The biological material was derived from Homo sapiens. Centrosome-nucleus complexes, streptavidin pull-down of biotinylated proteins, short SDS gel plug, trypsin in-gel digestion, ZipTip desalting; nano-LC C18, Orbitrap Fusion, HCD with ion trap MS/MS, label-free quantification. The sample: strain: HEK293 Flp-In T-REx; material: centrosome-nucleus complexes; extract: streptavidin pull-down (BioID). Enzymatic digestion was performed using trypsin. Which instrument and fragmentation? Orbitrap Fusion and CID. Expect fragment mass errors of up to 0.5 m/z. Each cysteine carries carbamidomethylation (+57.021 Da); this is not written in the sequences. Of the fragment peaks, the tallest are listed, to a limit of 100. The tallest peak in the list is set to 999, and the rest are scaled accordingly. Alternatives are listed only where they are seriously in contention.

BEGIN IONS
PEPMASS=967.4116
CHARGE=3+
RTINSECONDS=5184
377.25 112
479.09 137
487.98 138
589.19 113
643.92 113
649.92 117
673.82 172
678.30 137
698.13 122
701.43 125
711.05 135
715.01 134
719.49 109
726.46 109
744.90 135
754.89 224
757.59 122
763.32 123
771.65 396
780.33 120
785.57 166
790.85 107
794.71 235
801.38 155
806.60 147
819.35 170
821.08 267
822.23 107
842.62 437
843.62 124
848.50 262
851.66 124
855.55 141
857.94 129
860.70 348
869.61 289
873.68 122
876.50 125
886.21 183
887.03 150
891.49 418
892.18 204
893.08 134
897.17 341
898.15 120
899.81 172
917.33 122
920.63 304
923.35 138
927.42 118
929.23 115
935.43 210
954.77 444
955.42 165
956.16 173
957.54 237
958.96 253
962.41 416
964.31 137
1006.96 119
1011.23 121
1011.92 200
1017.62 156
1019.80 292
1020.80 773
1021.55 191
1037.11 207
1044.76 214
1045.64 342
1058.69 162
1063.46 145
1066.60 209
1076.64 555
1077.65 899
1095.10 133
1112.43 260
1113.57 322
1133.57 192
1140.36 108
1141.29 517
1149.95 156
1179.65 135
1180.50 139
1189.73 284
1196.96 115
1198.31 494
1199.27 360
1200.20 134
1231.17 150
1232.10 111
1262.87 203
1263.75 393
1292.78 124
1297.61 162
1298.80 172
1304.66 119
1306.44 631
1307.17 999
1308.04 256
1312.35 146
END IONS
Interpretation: AAFSEDGALMDGGM[Oxidation]DLNMEQGM[Oxidation]AEHLK, probability 50%; AAFSEDGALMDGGMDLNM[Oxidation]EQGM[Oxidation]AEHLK, probability 30%; AAFSEDGALM[Oxidation]DGGMDLNMEQGM[Oxidation]AEHLK, probability 15%
Protein: Transmembrane protein 208 (TMEM208, Q9BTX3)
Protein positions: 77-103
Observed mass: 2899.213 Da
Fragment ions for the leading candidate:
y7 801.38
y9 1058.69
y16++ 897.17
y17++ 954.77
y19++ 1076.64
y22++ 1198.31
y23++ 1262.87
y24++ 1306.44
b4 377.25
b7 678.30